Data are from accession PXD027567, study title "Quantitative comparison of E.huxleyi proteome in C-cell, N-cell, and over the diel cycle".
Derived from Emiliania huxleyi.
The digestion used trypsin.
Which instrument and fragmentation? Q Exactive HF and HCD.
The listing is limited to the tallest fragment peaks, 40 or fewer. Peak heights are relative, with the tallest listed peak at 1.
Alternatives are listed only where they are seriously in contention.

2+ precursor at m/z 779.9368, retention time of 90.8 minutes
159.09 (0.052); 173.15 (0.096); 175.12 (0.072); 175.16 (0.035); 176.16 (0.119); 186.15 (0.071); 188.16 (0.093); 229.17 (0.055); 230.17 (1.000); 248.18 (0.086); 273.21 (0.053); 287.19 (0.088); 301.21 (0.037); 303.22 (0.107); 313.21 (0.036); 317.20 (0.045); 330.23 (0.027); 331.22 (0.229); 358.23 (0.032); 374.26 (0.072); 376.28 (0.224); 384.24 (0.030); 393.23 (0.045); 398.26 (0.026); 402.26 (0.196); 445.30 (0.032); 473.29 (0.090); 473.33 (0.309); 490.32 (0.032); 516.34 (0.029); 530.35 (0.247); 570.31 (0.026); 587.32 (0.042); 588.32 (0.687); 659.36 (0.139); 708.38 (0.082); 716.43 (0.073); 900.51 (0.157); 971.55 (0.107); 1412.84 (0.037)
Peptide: (+229.16)-TAADAPSWGPK(+229.16)
Estimated confidence: 0.99
Mods: a TMT 6/10/11-plex tag on the N-terminus and a TMT 6/10/11-plex tag on K11
Elemental formula: C65[13C]8H113N15[15N]2O20
Precursor error: +2.2 ppm
Intensity explained: 76%
Backbone bonds with an ion: 9 of 10
Precursor neutral mass: 1557.859 Da
What each peak is: 376.28: y1, 473.33: y2, 530.35: y3, 716.43: y4, 900.51: y6, 971.55: y7, 331.22: b1, 402.26: b2, 473.29: b3, 588.32: b4, 659.36: b5, 393.23: y5-H2O^2, 384.24: b2-H2O, 570.31: b4-H2O, 303.22: a1, 374.26: a2, 445.30: a3, 159.09: W immonium, 230.17: tag ion